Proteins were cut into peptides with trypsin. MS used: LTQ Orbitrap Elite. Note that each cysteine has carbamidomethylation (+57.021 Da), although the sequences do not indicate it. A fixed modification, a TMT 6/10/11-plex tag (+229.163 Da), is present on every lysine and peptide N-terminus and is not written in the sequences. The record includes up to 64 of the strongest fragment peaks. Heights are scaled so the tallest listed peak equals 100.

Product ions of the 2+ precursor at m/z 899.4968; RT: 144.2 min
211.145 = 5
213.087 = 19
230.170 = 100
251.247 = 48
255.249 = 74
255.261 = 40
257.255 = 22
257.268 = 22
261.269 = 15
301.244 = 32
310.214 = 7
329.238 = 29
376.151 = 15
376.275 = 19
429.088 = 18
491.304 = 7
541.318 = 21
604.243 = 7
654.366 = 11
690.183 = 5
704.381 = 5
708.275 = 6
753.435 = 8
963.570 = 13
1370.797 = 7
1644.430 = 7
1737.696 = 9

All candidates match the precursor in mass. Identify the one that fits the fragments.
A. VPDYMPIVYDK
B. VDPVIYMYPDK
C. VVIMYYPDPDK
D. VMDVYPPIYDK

Option A. Matches among the b and y ions: 8 for A, 4 for B, 3 for C and 4 for D.

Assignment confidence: near certain, 99%
Annotated peaks:
y1 376.275
y2 491.304
y3 654.366
y4 753.435
y6 963.570
b1 329.238
b3 541.318
b4 704.381
a1 301.244
PIV internal 310.214
PDY internal 376.151
PDYMP internal 604.243
intact tag 230.170